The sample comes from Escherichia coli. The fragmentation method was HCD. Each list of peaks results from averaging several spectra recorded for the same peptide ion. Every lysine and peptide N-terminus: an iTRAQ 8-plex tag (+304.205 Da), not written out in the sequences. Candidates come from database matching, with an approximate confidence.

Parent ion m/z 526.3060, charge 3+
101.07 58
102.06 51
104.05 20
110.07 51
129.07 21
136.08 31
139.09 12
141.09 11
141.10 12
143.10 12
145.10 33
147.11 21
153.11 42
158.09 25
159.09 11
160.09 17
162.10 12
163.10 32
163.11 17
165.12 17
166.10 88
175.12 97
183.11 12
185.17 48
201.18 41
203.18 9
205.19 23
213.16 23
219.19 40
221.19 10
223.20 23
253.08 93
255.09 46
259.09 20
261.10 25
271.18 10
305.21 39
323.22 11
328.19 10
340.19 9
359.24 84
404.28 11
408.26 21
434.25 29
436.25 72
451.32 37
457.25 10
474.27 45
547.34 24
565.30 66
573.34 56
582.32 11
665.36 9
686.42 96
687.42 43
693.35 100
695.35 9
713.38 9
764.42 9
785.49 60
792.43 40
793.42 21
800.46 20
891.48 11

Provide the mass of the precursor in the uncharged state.
1575.896 Da, which is the difference m/z − 1.00728 multiplied by 3.

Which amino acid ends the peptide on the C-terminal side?
Arginine (R).

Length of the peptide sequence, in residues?
Residue count: 11.

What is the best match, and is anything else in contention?
MEQVVIVDAIR
Chance of being right: 99%

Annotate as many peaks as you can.
175.12: y1 | 359.24: y3 | 474.27: y4 | 573.34: y5 | 686.42: y6 | 785.49: y7 | 436.25: b1 | 565.30: b2 | 693.35: b3 | 792.43: b4 | 891.48: b5 | 158.09: y1-NH3 | 271.18: y2-NH3 | 457.25: y4-NH3 | 408.26: a1 | 665.36: a3 | 185.17: int VI-CO | 213.16: int VI | 328.19: int IVD | 101.07: imm Q | 102.06: imm E | 104.05: imm M | 305.21: cleaved tag | 687.42: y6 isotope | 793.42: b4 isotope